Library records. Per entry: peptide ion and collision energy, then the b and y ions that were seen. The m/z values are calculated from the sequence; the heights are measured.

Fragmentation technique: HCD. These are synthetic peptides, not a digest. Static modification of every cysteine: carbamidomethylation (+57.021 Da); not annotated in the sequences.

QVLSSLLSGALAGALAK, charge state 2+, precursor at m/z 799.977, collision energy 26
147.113|17 y1; 218.150|12 y2; 228.134|55 b2; 331.234|10 y3; 341.218|31 b3
428.250|10 b4; 459.293|18 y5; 515.282|7 b5; 530.330|19 y6; 628.366|19 b6
643.414|14 y7; 686.414|4 y15(2+); 714.451|13 y8; 741.451|12 b7; 771.472|54 y9
828.483|6 b8; 858.504|100 y10; 956.541|4 b10; 971.588|79 y11; 1084.672|28 y12
1171.704|24 y13; 1258.737|44 y14; 1371.821|43 y15

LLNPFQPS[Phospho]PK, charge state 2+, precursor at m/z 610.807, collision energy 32
147.113|31 y1; 227.175|51 b2; 244.166|100 y2; 341.218|20 b3; 440.702|25 y7(2+)
497.723|9 y8(2+); 508.217|51 y4; 636.275|7 y5; 880.396|74 y7; 994.439|33 y8

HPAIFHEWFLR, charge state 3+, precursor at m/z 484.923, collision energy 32
175.119|32 y1; 235.119|33 b2; 283.658|5 b5(2+); 288.203|14 y2; 306.156|5 b3
352.187|27 b6(2+); 416.709|15 b7(2+); 419.240|13 b4; 435.271|39 y3; 444.230|42 y6(2+)
509.748|3 b8(2+); 517.764|25 y7(2+); 566.309|54 b5; 574.306|22 y8(2+); 583.283|2 b9(2+)
609.825|36 y9(2+); 621.351|98 y4; 658.351|88 y10(2+); 703.367|4 b6; 750.393|100 y5
832.410|2 b7; 887.452|57 y6; 1034.521|51 y7; 1147.605|12 y8; 1218.642|8 y9

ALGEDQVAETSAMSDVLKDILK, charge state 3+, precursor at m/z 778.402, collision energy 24
147.113|2 y1; 185.128|29 b2; 242.150|7 b3; 260.197|1 y2; 371.193|6 b4
486.219|4 b5; 488.308|1 y4; 614.278|2 b6; 660.366|1 y12(2+); 710.889|5 y13(2+)
713.346|6 b7; 775.411|8 y14(2+); 810.929|41 y15(2+); 860.464|19 y16(2+); 924.493|15 y17(2+)
982.006|30 y18(2+); 1030.614|2 y9; 1037.504|1 b20(2+); 1046.528|9 y19(2+); 1075.038|100 y20(2+)
1319.724|1 y12

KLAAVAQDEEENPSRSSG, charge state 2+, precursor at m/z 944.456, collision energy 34
242.186|22 b2; 313.223|39 b3; 384.261|49 b4; 406.204|8 y4; 483.329|67 b5
493.237|9 y5; 554.366|27 b6; 590.289|91 y6; 682.425|9 b7; 704.332|54 y7
797.452|14 b8; 819.908|6 b15(2+); 833.375|35 y8; 863.424|4 b16(2+); 926.494|5 b9
962.417|39 y9; 1055.537|5 b10; 1091.460|64 y10; 1184.579|6 b11; 1206.487|53 y11
1298.622|6 b12; 1334.546|40 y12; 1405.583|100 y13; 1504.651|25 y14; 1575.688|11 y15
1646.725|8 y16

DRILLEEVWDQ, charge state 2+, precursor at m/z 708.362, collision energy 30
147.076|66 y1; 262.103|82 y2; 272.135|5 b2; 385.219|3 b3; 435.240|6 b7(2+)
448.183|25 y3; 498.303|12 b4; 577.814|7 b9(2+); 611.388|18 b5; 740.430|27 b6
869.473|86 b7; 968.541|100 b8; 1154.620|51 b9; 1269.647|46 b10

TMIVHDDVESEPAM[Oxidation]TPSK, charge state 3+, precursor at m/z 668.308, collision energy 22
233.095|6 b2; 331.198|3 y3; 346.180|2 b3; 374.189|71 y7(2+); 406.684|1 b7(2+)
432.245|3 y4; 456.218|2 b8(2+); 482.226|2 y9(2+); 520.740|13 b9(2+); 546.747|2 y10(2+)
564.255|8 b10(2+); 579.281|2 y5; 628.777|6 b11(2+); 650.318|5 y6; 747.371|100 y7
812.361|5 b7; 829.372|2 y15(2+); 876.413|4 y8; 885.914|6 y16(2+); 911.429|12 b8
963.445|11 y9; 1040.472|17 b9; 1092.488|2 y10; 1127.504|6 b10; 1256.546|14 b11

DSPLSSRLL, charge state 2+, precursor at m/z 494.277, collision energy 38
132.102|4 y1; 203.066|4 b2; 245.186|3 y2; 300.119|1 b3; 393.248|13 y7(2+)
401.287|3 y3; 488.319|12 y4; 575.351|100 y5; 688.435|60 y6; 785.488|23 y7

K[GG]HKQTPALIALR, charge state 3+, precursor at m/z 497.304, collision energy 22
175.119|4 y1; 236.666|3 y4(2+); 288.203|6 y2; 293.208|3 y5(2+); 318.682|7 b4(2+)
359.240|30 y3; 369.206|68 b5(2+); 377.253|100 y7(2+); 380.204|11 b2; 417.733|14 b6(2+)
427.777|11 y8(2+); 453.251|43 b7(2+); 472.324|54 y4; 508.299|6 b3; 509.793|63 b8(2+)
555.853|15 y10(2+); 566.335|22 b9(2+); 585.408|45 y5; 601.854|8 b10(2+); 624.383|8 y11(2+)
636.358|7 b4; 656.445|23 y6; 658.396|3 b11(2+); 737.405|40 b5; 753.498|62 y7
854.546|4 y8; 905.495|3 b7; 1018.579|2 b8

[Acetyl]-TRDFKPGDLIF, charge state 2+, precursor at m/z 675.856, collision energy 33
166.086|7 y1; 279.170|8 y2; 300.167|13 b2; 415.194|100 b3; 422.719|10 b7(2+)
480.233|57 b8(2+); 536.775|71 b9(2+); 562.262|33 b4; 593.317|36 b10(2+); 661.356|22 y6
690.357|59 b5; 789.451|5 y7; 844.431|7 b7; 936.519|12 y8; 959.458|25 b8
1072.542|12 b9

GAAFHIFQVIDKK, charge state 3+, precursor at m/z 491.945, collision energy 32
129.066|58 b2; 138.108|7 y2(2+); 147.113|26 y1; 200.103|14 b3; 252.163|9 y4(2+)
275.208|100 y2; 301.697|2 y5(2+); 372.695|8 b7(2+); 390.235|49 y3; 436.724|5 b8(2+)
484.230|16 b5; 495.803|3 y8(2+); 503.319|76 y4; 564.332|63 y9(2+); 597.314|23 b6
602.387|67 y5; 637.866|32 y10(2+); 673.385|82 y11(2+); 708.904|3 y12(2+); 730.446|18 y6
744.383|51 b7; 872.441|36 b8; 877.514|60 y7; 971.510|12 b9; 990.598|44 y8
1127.657|5 y9; 1199.621|2 b11

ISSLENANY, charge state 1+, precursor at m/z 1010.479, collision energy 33
201.123|80 b2; 288.155|86 b3; 296.124|70 y2; 367.161|18 y3; 401.239|16 b4
481.204|20 y4; 530.282|45 b5; 644.325|43 b6; 715.362|100 b7; 829.405|20 b8

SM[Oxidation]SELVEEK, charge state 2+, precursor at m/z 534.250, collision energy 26
147.113|6 y1; 235.075|36 b2; 276.155|10 y2; 322.107|5 b3; 405.198|13 y3
451.149|4 b4; 490.734|7 y8(2+); 504.266|11 y4; 564.233|3 b5; 617.350|14 y5
663.302|2 b6; 746.393|12 y6; 792.344|2 b7; 833.425|100 y7